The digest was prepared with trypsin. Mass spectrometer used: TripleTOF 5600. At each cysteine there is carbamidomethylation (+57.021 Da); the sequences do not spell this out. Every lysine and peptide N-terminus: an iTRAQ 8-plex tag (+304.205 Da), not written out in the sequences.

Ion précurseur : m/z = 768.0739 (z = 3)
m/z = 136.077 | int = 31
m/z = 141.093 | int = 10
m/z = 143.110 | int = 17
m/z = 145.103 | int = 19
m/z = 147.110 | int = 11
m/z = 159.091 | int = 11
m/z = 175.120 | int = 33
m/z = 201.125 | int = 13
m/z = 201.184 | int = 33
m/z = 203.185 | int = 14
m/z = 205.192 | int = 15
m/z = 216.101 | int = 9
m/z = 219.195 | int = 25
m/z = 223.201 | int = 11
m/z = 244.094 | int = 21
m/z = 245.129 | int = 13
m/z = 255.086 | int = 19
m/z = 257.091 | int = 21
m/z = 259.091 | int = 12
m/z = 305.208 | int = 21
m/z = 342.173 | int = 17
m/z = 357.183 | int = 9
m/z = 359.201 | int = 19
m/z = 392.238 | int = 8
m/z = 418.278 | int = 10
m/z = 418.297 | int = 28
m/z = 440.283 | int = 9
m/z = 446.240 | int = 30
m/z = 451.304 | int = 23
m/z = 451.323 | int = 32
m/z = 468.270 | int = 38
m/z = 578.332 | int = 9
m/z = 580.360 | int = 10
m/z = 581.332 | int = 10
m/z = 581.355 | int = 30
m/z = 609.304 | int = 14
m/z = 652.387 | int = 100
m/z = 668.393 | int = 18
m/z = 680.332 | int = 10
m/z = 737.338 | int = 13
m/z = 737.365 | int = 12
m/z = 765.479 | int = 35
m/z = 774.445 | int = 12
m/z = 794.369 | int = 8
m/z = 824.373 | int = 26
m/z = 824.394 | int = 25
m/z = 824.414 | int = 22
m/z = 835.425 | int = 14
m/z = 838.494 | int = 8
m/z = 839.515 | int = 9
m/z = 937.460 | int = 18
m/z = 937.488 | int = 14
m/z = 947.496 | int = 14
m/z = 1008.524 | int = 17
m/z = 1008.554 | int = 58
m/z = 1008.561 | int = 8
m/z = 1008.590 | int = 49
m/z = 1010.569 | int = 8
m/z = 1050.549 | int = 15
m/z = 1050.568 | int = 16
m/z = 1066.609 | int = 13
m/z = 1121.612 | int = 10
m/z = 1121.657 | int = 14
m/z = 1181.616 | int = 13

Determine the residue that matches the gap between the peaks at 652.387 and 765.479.
The residue mass of leucine or isoleucine (L/I) is 113.084, which matches the gap of 113.092.

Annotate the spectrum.
y(1) +R (175.120), y(3) +PS (359.201), y(4) +S (446.240), y(5) +Y (609.304), y(6) +Q (737.365), y(7) +S (824.394), y(8) +L (937.460), y(9) +L (1050.549), y(10) +M (1181.616), b(1) +Y (468.270), b(2) +L (581.355), b(3) +A (652.387), b(4) +L (765.479), b(6) +QD (1008.561), b(7) +L (1121.657), y(2)-NH3 (245.129), y(3)-NH3 (342.173), a(1) (440.283), imm(Y) (136.077)

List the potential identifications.
1) YLALQDLMLLSQYSPSR (90%)

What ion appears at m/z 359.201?
m/z 359.201, ion y(3), the last 3 residues (PSR), charge 1+.

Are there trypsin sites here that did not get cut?
No missed cleavages.